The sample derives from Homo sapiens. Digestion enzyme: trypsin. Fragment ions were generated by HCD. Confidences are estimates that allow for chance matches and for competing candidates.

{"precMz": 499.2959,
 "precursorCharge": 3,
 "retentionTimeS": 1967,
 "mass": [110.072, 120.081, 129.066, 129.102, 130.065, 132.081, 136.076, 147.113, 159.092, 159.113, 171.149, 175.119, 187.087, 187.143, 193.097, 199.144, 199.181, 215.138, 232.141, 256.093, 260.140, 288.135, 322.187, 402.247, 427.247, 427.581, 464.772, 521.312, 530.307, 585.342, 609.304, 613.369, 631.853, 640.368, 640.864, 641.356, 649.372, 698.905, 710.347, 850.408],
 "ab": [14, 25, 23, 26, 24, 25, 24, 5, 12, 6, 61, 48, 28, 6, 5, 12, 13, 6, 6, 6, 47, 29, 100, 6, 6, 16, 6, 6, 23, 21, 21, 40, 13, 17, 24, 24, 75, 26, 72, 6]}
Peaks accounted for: 171.149 a_2, 175.119 y_1, 199.144 b_2, 402.247 y_3, 464.772 y_8²⁺, 521.312 y_9²⁺, 530.307 y_5, 585.342 y_10²⁺, 640.368 y_11-H2O²⁺, 640.864 y_11-NH3²⁺, 649.372 y_11²⁺, 698.905 y_12²⁺
Candidate peptides:
* VVQQLRLEAGLNR (confident, 99%)
PTMs: none | Formula: C64H114N22O19 | Monoisotopic mass: 1494.8631 Da | Precursor error: +1.9 ppm | Backbone bonds with an ion: 8 of 12 | Organism: Homo sapiens | Measured neutral mass: 1494.866 Da